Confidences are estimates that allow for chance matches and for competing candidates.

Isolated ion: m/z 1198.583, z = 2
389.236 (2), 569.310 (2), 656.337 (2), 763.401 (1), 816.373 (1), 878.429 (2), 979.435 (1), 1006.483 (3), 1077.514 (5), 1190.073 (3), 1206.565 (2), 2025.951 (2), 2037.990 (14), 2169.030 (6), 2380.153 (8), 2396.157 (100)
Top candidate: INMPLSC(cam)YQVLAQDC(cam)TIELK
Certainty: 99%
Not ruled out: none
Mods: carbamidomethylation on C7 and carbamidomethylation on C15 | Elemental formula: C103H170N26O33S3 | Share of listed intensity explained: 93% | Stretches of unproven order: I1-N2, P4-L5, Q9-V10, C15-I17, E18-K20
Marked peaks: 2396.157 p, 2037.990 y17, 2169.030 y18, 1077.514 y9, 1006.483 y8, 1190.073 p-NH3(2+), 389.236 y3, 878.429 y7, 1206.565 b10, 569.310 b5, 656.337 b6, 763.401 y6, 816.373 b7, 979.435 b8

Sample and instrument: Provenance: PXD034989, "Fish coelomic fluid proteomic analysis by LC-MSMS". Protease: trypsin. Measured on timsTOF Pro.